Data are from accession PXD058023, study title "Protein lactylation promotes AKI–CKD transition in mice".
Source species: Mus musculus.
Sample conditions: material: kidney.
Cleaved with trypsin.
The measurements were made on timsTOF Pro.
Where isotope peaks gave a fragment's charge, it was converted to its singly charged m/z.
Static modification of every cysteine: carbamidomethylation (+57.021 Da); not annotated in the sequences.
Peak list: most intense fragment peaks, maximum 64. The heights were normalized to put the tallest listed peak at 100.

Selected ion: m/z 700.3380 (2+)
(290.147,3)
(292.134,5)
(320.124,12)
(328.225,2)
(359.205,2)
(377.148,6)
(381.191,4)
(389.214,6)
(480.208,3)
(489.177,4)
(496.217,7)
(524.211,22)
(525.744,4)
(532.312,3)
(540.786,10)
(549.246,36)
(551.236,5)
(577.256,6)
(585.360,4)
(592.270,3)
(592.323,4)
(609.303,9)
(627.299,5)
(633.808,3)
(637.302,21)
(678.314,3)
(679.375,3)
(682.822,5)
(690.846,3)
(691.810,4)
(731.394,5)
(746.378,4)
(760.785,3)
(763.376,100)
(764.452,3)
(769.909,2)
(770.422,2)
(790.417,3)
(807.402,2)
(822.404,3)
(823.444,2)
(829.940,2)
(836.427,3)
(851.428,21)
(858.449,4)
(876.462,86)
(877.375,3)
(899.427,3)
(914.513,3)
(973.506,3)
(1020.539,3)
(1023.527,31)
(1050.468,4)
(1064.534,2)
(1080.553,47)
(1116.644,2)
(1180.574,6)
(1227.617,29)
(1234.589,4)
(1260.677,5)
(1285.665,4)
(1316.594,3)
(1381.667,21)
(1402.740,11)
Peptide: DGFGFIK(+86.04)CVDR
Chance of being right: 90%
Lower-ranked matches: nothing close
Modifications: hydroxyisobutyrylation on K7; Mass error: +0.9 ppm; Matched intensity: 73%; Protein: Cold shock domain-containing protein E1 (Csde1, Q91W50); Organism: Mus musculus; Neutral mass: 1398.661 Da
Annotated peaks: 290.15 (y2) | 292.13 (a3) | 320.12 (b3) | 328.23 (int. IK(+86.04)) | 377.15 (b4) | 389.21 (y3) | 496.22 (a5) | 524.21 (b5) | 532.31 (int. GFIK(+86.04)) | 540.79 (y8²⁺) | 549.25 (y4) | 609.30 (a6) | 633.81 (y10-H2O²⁺) | 637.30 (b6) | 763.38 (y5) | 851.43 (b7) | 858.45 (y6-H2O) | 876.46 (y6) | 1023.53 (y7) | 1080.55 (y8) | 1227.62 (y9)